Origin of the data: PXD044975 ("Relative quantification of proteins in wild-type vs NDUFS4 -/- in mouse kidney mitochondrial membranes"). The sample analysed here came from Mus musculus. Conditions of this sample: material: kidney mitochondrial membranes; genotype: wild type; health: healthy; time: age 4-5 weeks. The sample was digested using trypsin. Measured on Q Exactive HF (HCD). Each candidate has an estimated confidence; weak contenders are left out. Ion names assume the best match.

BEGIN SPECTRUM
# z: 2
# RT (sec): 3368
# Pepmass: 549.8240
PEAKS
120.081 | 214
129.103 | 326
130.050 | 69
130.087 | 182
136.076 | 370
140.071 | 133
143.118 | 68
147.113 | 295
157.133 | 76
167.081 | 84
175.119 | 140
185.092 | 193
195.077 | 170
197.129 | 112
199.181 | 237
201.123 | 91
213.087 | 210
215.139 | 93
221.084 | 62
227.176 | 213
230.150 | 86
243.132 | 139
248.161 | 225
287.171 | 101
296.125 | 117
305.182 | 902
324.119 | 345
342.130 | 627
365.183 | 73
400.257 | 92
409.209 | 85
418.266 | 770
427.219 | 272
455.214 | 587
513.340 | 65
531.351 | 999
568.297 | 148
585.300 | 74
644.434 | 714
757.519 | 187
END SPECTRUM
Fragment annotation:
y1-H2O 129.103
y1-NH3 130.087
y1 147.113
a2 185.092
b2-H2O 195.077
internal LL-CO 199.181
b2 213.087
internal EL-CO 215.139
internal LL 227.176
y2-H2O 230.150
internal EL 243.132
y2 248.161
y3-H2O 287.171
y3 305.182
b3-H2O 324.119
b3 342.130
y4-H2O 400.257
y4 418.266
a4 427.219
b4 455.214
y5-H2O 513.340
y5 531.351
b5 568.297
y6 644.434
y7 757.519
Peptide candidates:
1. (pyro)-QTELLLLGTK	99%
Mods: cyclisation to pyroglutamate on the N-terminus; Theoretical neutral mass: 1097.6332 Da; Explained intensity: 82%; Cleavages seen: 8 of 9; Taxon: Mus musculus